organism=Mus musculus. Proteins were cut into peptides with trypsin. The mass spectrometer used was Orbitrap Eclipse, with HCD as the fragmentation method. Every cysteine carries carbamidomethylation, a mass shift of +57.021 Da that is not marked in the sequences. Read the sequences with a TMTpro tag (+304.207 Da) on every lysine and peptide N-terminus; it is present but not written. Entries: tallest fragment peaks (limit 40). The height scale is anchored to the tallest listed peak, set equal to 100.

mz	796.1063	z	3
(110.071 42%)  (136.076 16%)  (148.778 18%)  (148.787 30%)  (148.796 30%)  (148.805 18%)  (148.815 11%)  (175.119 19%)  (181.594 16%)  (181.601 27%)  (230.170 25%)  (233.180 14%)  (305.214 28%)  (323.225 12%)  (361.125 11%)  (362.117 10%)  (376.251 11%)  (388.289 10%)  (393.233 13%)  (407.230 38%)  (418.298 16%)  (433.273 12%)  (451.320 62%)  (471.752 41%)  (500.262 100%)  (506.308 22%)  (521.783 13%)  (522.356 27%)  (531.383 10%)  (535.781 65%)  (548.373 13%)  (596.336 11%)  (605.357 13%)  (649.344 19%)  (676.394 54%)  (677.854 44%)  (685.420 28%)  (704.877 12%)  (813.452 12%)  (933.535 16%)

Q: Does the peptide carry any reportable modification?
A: No, none.

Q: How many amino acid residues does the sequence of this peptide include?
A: Residues: 17.

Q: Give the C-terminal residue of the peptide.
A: Lysine, written K.

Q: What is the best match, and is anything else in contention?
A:
1. AQTAHEGALNGVTFYAK | 0.99

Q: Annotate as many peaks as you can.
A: 451.320: y1, 522.356: y2, 685.420: y3, 933.535: y5, 376.251: b1, 605.357: b3, 676.394: b4, 813.452: b5, 407.230: b5^2+, 471.752: b6^2+, 500.262: b7^2+, 535.781: b8^2+, 649.344: b10^2+, 677.854: b11^2+, 110.071: Imm-H, 136.076: Imm-Y, 305.214: cleaved tag

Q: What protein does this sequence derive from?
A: Lanosterol synthase (Lss, Q8BLN5), residues 71 to 87.

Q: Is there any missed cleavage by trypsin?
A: Missed cleavages: none.

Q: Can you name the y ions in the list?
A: y1, y2, y3 and y5.